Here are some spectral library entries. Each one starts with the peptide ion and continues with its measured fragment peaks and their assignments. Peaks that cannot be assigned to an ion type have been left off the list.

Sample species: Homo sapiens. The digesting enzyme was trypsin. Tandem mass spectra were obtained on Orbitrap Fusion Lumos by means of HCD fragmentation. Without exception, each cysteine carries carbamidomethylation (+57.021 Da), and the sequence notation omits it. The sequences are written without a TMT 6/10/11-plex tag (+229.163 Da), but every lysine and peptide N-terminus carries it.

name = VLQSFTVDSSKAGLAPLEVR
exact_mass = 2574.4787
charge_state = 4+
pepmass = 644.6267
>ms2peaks
120.081	0.63 "immonium F",
173.128	0.12 "internal-TV-CO",
175.119	0.14 "y1",
201.124	0.04 "internal-TV",
230.170	0.25 "cleaved tag",
231.113	0.06 "internal-FT-H2O",
249.123	0.04 "internal-FT",
274.188	0.29 "y2",
301.244	0.05 "a1",
307.187	0.14 "y5 2+",
316.150	0.04 "internal-TVD",
329.239	0.21 "b1",
340.187	0.09 "internal-PLE",
403.232	0.05 "y3",
442.324	0.33 "b2",
516.319	0.09 "y4",
532.330	0.05 "internal-SSK",
570.382	0.57 "b3",
596.342	0.06 "y5-NH3",
613.368	0.48 "y5",
639.403	0.35 "b4-H2O",
641.908	0.14 "y10 2+",
647.357	0.09 "internal-DSSK",
657.415	0.74 "b4",
684.405	0.25 "y6",
685.419	0.29 "y11 2+",
728.939	0.61 "y12 2+",
776.485	0.10 "a5",
786.454	1.00 "y13 2+",
797.488	0.09 "y7",
804.481	0.31 "b5",
825.978	0.05 "b11 2+",
835.987	0.38 "y14 2+",
854.510	0.26 "y8",
861.503	0.10 "b12 2+",
877.513	0.08 "y15-H2O 2+",
886.510	0.41 "y15 2+",
887.517	0.46 "b6-H2O",
890.007	0.09 "b13 2+",
905.529	0.26 "b6",
925.546	0.28 "y9"
ID confidence: firm, 99%